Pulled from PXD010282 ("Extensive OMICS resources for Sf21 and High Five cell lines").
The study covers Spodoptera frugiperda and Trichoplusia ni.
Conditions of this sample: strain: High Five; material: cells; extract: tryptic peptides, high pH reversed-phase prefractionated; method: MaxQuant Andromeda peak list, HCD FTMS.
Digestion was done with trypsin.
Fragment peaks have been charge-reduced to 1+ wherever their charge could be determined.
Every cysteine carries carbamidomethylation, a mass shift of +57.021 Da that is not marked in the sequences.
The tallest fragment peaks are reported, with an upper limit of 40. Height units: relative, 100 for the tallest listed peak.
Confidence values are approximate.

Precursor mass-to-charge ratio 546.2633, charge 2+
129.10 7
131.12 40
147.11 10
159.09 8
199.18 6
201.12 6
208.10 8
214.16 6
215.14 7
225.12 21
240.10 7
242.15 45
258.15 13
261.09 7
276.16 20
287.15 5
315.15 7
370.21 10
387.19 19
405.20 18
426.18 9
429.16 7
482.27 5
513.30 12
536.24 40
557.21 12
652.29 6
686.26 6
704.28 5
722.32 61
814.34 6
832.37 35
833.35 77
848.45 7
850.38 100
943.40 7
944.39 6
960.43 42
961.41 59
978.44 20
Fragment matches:
147.11: y1
276.16: y2
405.20: y3
536.24: y4
722.32: y5
850.38: y6
978.44: y7
242.15: b2
370.21: b3
129.10: y1-H2O
258.15: y2-H2O
387.19: y3-H2O
832.37: y6-H2O
833.35: y6-NH3
960.43: y7-H2O
961.41: y7-NH3
225.12: b2-NH3
214.16: a2
261.09: internal-ME
287.15: internal-QW-CO
315.15: internal-QW
159.09: Imm-W
Sequence: LQQWMEEK, 99%
Modified residues: none
Monoisotopic mass: 1090.5117 Da
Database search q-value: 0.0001
Protein match: LOW QUALITY PROTEIN: kinesin-like protein Klp61F (LOC113501832, A0A7E5WE16)
Location: 753-760
Residues whose order the peaks leave open: none